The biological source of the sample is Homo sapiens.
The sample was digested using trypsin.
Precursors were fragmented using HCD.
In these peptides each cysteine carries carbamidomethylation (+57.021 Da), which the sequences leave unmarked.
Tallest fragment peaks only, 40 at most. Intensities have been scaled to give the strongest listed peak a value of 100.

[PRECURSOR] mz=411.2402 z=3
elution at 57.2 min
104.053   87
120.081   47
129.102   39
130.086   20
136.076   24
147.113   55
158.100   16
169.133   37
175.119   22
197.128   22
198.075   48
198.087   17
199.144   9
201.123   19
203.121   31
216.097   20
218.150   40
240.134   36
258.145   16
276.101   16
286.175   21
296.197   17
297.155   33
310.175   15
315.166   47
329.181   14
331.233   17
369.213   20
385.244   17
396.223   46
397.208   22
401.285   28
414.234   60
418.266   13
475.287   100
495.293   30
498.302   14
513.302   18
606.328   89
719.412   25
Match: QSVVVLMGSLAK
Confidence in the match: 99%
Alternative assignments: none in contention
PTMs: none; Chemical formula: C54H98N14O16S; Share of listed intensity explained: 73%; Bond coverage: 10 of 11; Protein: Stalled ribosome sensor GCN1 (GCN1, Q92616); Organism: Homo sapiens; Measured neutral mass: 1230.699 Da; Stretches of unproven order: Q1-S2
Assignments: 104.05 -> imm(M); 129.10 -> y1-H2O; 130.09 -> y1-NH3; 147.11 -> y1; 198.09 -> b2-H2O; 199.14 -> int VV; 201.12 -> y2-NH3; 216.10 -> b2; 218.15 -> y2; 240.13 -> int GSL-H2O; 258.15 -> int GSL; 276.10 -> int MGS; 286.18 -> int SVV; 297.16 -> b3-H2O; 315.17 -> b3; 329.18 -> int GSLA; 331.23 -> y3; 385.24 -> int SVVV; 396.22 -> b4-H2O; 397.21 -> b4-NH3; 414.23 -> b4; 418.27 -> y4; 475.29 -> y5; 495.29 -> b5-H2O; 513.30 -> b5; 606.33 -> y6; 719.41 -> y7